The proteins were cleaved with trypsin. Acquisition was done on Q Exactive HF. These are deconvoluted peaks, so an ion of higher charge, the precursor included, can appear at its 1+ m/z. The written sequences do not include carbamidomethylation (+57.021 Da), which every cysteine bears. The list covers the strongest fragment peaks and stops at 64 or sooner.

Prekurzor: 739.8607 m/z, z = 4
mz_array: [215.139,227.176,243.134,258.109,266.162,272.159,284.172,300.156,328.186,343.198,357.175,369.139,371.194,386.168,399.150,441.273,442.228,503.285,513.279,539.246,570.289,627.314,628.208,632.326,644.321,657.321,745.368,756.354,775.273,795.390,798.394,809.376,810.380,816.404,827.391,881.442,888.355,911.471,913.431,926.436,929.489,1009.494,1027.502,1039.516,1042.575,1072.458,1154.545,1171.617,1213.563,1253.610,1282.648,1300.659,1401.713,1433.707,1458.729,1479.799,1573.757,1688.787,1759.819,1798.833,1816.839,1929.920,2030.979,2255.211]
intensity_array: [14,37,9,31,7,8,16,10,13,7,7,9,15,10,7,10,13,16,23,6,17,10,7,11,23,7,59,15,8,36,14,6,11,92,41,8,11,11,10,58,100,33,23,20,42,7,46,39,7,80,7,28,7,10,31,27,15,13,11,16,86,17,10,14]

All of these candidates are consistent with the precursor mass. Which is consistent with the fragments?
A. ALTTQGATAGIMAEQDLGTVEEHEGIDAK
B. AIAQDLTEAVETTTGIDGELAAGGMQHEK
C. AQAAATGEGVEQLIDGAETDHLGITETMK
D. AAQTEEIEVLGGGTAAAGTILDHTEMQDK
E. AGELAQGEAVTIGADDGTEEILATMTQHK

Candidate E.

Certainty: 0.99
Fragment ions: y2+ (284.172), y4+ (513.279), y5+ (644.321), y6+ (745.368), y7+ (816.404), y8+ (929.489), y9+ (1042.575), y10+ (1171.617), y11+ (1300.659), y12+ (1401.713), y13+ (1458.729), y14+ (1573.757), y15+ (1688.787), y16+ (1759.819), y17+ (1816.839), y18+ (1929.920), y19+ (2030.979), b3+ (258.109), b4+ (371.194), b5+ (442.228), b6+ (570.289), b7+ (627.314), b8+ (756.354), b9+ (827.391), b11+ (1027.502), y2-H2O+ (266.162), y7-H2O+ (798.394), y8-H2O+ (911.471), y11-H2O+ (1282.648), y17-H2O+ (1798.833), b9-H2O+ (809.376), b11-H2O+ (1009.494), a4+ (343.198), int. TI (215.139), int. IL (227.176), int. EL (243.134), int. AVT (272.159), int. GEL (300.156), int. GEAV (357.175), int. AQGE (386.168)